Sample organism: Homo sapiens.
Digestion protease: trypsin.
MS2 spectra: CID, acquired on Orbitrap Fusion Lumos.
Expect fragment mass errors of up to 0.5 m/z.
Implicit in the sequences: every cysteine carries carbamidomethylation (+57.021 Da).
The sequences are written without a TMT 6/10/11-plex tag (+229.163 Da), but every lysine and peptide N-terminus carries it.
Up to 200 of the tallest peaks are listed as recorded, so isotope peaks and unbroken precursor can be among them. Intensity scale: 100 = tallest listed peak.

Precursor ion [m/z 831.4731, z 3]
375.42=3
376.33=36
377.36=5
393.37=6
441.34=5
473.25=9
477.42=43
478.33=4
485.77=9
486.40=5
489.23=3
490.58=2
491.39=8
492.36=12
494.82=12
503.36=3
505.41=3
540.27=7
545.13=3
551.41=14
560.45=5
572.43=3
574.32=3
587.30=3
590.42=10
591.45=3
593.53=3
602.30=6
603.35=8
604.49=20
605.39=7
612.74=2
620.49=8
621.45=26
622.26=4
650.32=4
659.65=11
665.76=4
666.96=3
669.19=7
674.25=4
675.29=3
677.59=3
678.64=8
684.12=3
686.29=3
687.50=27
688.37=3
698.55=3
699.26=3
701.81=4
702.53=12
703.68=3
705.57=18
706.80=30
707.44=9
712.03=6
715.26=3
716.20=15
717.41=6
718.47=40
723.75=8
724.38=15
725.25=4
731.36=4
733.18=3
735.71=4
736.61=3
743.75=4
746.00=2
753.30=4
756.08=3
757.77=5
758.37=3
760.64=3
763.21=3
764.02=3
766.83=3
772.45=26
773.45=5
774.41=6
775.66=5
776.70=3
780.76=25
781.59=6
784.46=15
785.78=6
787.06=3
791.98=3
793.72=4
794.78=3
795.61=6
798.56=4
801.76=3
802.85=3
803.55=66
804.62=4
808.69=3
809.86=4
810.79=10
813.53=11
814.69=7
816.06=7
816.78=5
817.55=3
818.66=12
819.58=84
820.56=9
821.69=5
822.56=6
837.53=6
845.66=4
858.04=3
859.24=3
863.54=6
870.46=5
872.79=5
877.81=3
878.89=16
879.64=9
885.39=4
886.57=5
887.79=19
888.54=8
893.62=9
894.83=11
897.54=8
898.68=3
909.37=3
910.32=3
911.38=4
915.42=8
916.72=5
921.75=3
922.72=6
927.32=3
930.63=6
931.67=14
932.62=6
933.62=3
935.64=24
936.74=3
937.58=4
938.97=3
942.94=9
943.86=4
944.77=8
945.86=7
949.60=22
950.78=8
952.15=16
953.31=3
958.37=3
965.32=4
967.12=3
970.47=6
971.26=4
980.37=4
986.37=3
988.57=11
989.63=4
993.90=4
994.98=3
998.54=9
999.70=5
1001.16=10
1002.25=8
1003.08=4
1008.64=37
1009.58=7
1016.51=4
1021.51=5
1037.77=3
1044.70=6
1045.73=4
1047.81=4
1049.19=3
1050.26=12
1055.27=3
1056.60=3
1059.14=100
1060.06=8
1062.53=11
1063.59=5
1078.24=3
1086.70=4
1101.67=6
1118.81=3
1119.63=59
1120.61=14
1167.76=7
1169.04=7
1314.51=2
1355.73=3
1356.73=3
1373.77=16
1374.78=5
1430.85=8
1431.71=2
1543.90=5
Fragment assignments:
- 376.33: y1 +K
- 477.42: y2 +T
- 590.42: y3 +L
- 705.57: y4 +D
- 949.60: y6 +DE
- 1062.53: y7 +L
- 1373.77: y10 +PTL
- 803.55: y12^2+ +TM
- 603.35: b3 +FLL
- 702.53: b4 +V
- 988.57: b7 +GQT
- 1119.63: b8 +M
- 659.65: b10^2+ +PT
- 1430.85: b11 +L
- 716.20: b11^2+
- 1543.90: b12 +L
- 772.45: b12^2+
- 894.83: b14^2+ +DE
- 952.15: b15^2+ +D
- 1008.64: b16^2+ +L
- 931.67: y6-H2O
- 687.50: y10^2+ or y4-H2O
- 887.79: b6 or y14-NH3^2+
- 478.33: y2 M+1
- 591.45: y3 M+1
- 703.68: b4 M+1
- 932.62: y6-H2O M+1
- 950.78: y6 M+1
- 989.63: b7 M+1
- 1063.59: y7 M+1
- 1120.61: b8 M+1
- 1374.78: y10 M+1
- 1431.71: b11 M+1
Candidate: FLLVGQTMPTLLDEDLTK
Assignment confidence: 99%
PTMs: only the fixed ones; Chemical formula: C108[13C]8H192N22[15N]2O33S; Mass error: -1.6 ppm; Share of listed intensity explained: 32%; Backbone bonds with an ion: 12 of 17; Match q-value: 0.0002; Protein: Ubiquitin carboxyl-terminal hydrolase 24 (USP24, Q9UPU5); Organism: Homo sapiens; Observed mass: 2491.397 Da; Order not shown by the fragments: F1-L3, G5-Q6, P9-T10, D13-E14